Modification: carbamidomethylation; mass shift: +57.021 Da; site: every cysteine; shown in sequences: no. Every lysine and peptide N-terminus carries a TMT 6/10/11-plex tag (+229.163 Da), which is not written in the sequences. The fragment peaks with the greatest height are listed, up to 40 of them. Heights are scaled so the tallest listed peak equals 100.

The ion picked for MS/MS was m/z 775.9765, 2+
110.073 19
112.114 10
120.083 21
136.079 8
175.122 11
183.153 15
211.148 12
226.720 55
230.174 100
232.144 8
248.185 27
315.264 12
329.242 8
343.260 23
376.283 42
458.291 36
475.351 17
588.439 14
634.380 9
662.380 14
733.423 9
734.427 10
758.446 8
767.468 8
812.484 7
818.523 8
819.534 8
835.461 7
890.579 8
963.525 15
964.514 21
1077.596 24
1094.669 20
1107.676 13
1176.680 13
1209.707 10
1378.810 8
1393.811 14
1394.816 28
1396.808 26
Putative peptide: LDGFATELVK
Conf.: very high
Modified residues: only the fixed ones
Explained intensity: 46%
Ion assignments: 120.083 = Imm-F | 230.174 = tag ion | 315.264 = a1 | 343.260 = b1 | 376.283 = y1 | 458.291 = b2 | 475.351 = y2 | 588.439 = y3 | 634.380 = a4 | 662.380 = b4 | 733.423 = b5 | 767.468 = precursor-NH3²⁺ | 818.523 = y5 | 819.534 = y5 isotope | 963.525 = b7

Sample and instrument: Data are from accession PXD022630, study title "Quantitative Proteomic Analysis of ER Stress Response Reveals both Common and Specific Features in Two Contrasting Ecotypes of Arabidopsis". Sample origin: Arabidopsis thaliana. Sample details: material: whole seedlings. Enzyme: trypsin. MS instrument: Q Exactive | fragmentation: HCD.